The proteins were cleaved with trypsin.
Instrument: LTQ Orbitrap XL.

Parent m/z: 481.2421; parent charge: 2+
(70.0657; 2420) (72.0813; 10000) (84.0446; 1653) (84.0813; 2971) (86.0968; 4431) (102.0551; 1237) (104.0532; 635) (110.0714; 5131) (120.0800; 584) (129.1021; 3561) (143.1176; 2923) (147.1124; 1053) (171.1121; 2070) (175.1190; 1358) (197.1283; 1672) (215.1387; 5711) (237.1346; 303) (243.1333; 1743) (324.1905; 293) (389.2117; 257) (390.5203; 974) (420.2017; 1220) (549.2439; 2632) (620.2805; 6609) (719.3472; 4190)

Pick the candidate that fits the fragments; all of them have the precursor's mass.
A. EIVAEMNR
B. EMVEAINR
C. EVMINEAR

Answer: A

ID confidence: 99%
Peaks accounted for: 72.0813 is V immonium, 620.2805 is y(5), 215.1387 is a(2), 86.0968 is L/I immonium, 719.3472 is y(6), 143.1176 is internal VA-CO, 549.2439 is y(4), 171.1121 is internal VA, 243.1333 is b(2), 84.0446 is E-H2O immonium, 175.1190 is y(1), 102.0551 is a(1), 420.2017 is y(3), 104.0532 is M immonium, 324.1905 is b(3)-H2O